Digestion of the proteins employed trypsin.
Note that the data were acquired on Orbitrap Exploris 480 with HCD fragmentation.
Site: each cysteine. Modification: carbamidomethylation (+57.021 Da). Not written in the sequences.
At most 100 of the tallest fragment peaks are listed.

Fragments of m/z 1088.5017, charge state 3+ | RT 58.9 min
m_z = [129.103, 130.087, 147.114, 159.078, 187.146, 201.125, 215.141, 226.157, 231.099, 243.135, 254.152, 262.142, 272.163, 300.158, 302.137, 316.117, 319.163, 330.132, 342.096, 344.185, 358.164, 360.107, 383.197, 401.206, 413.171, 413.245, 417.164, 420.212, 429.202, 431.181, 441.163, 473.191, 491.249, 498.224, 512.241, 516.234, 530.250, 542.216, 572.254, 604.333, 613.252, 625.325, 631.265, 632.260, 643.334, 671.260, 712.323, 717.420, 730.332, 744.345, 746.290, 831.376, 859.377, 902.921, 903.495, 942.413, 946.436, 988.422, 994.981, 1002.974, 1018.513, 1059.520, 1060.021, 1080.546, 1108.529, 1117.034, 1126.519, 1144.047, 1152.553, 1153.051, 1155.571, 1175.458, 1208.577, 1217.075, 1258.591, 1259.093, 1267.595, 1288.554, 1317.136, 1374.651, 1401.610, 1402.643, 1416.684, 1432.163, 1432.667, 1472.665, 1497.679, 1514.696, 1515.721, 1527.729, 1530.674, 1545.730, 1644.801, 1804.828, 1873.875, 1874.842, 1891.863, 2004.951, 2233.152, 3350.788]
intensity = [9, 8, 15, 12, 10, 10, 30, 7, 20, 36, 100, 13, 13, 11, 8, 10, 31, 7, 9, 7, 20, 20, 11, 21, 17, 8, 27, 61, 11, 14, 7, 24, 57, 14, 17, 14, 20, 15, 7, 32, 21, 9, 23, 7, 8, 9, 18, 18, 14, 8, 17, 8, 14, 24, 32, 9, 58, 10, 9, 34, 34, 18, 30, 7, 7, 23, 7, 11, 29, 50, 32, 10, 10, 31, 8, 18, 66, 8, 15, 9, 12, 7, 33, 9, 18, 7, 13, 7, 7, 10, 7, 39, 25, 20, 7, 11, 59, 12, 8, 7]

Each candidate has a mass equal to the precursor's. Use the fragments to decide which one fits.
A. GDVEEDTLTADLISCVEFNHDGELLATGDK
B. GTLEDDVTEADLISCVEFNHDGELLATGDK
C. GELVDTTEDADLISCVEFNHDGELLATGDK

Answer: B, GTLEDDVTEADLISCVEFNHDGELLATGDK. For the b and y ions, the match counts are 25 for A, 33 for B and 23 for C.

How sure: 0.99
Marked peaks: {"y1-H2O": 129.103, "y1-NH3": 130.087, "y1": 147.114, "b2": 159.078, "internal TL-CO": 187.146, "internal VT": 201.125, "internal TL": 215.141, "internal TE": 231.099, "internal LE": 243.135, "b3-H2O": 254.152, "y2": 262.142, "b3": 272.163, "internal ADL": 300.158, "y3-NH3": 302.137, "internal EAD": 316.117, "y3": 319.163, "internal DDV": 330.132, "internal EDD-H2O": 342.096, "internal TLE": 344.185, "internal LED": 358.164, "internal EDD": 360.107, "b4-H2O": 383.197, "b4": 401.206, "internal ADLI": 413.245, "internal TEAD": 417.164, "y4": 420.212, "internal EADL": 429.202, "internal DDVT": 431.181, "internal LEDD": 473.191, "y5": 491.249, "b5-H2O": 498.224, "b5": 516.234, "y6": 604.333, "b6-H2O": 613.252, "b6": 631.265, "b7-H2O": 712.323, "y7": 717.420, "b7": 730.332, "b8": 831.376, "y16 2+": 902.921, "b9-H2O": 942.413, "y17 2+": 946.436, "y18 2+": 1002.974, "y10": 1018.513, "y19 2+": 1059.520, "y19 2+ isotope": 1060.021, "y20-NH3 2+": 1108.529, "y20 2+": 1117.034, "y21-NH3 2+": 1144.047, "y21 2+": 1152.553, "y21 2+ isotope": 1153.051, "y11": 1155.571, "y22 2+": 1217.075, "y23-H2O 2+": 1258.591, "y23-NH3 2+": 1259.093, "y23 2+": 1267.595, "y24 2+": 1317.136, "y25 2+": 1374.651, "y13": 1416.684, "y26 2+": 1432.163, "y26 2+ isotope": 1432.667, "y14-H2O": 1527.729, "y14": 1545.730, "y15": 1644.801, "y16": 1804.828, "y17-NH3": 1874.842, "y17": 1891.863, "y18": 2004.951}